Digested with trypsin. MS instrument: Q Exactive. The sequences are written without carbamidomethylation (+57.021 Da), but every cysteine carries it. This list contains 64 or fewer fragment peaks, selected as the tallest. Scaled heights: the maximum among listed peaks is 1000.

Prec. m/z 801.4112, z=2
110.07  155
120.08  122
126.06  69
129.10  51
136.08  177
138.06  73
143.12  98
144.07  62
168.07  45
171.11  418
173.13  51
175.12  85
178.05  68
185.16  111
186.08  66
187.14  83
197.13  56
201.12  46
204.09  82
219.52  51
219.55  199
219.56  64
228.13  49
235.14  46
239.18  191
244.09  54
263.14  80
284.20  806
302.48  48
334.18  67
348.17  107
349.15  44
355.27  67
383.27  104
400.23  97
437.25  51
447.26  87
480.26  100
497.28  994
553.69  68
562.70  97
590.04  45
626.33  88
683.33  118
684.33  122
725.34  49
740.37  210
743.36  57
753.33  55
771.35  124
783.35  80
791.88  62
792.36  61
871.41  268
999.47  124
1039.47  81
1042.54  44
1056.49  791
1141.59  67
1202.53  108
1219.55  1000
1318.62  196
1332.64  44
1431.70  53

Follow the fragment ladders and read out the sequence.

The precursor has m/z 801.4112 and charge 2+, which gives a neutral mass of 1600.808 Da.

For the y series, read from the C-terminus and start from water plus a proton (19.018):
y1 175.12: +156.10 = R
y? 400.23: +225.11 = a gap, perhaps P + Q
y? 497.28: +97.05 = P
y? 626.33: +129.05 = E
y? 740.37: +114.04 = N
y? 871.41: +131.04 = M
y? 999.47: +128.06 = Q
y? 1056.49: +57.02 = G
y? 1219.55: +163.06 = Y
y? 1318.62: +99.07 = V
y? 1431.70: +113.08 = L/I
From: last y ion; to: whole peptide (MH+); difference: 170.12 = a gap, perhaps A + V, or G + L/I

b ions read from the N-terminal end; the starting point is a proton (1.007):
b2 171.11: +170.10 = a gap, perhaps A + V, or G + L/I
b3 284.20: +113.09 = L/I
b4 383.27: +99.07 = V

Sequence with mass gaps: (170.10 Da)LVYGQMNEP(225.11 Da)R. L is written for L/I.

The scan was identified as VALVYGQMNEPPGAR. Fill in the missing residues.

- VA: calculated 170.106, observed 170.10
- PGA: calculated 225.111, observed 225.11
Total: 1600.803 Da calculated, 1600.808 Da from the precursor.

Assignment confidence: confident, 99%
Assignments: 1219.55 y11+ | 497.28 y5+ | 284.20 b3+ | 1056.49 y10+ | 171.11 b2+ | 871.41 y8+ | 740.37 y7+ | 1318.62 y12+ | 136.08 immonium Y | 999.47 y9+ | 1202.53 y11-NH3+ | 383.27 b4+ | 480.26 y5-NH3+ | 143.12 a2+ | 400.23 y4+ | 626.33 y6+ | 447.26 int. ALVY | 175.12 y1+ | 1039.47 y10-NH3+ | 263.14 int. VY | 355.27 a4+ | 743.36 y14-NH3++ | 244.09 int. NE | 1431.70 y13+ | 235.14 int. VY-CO | 349.15 int. YGQ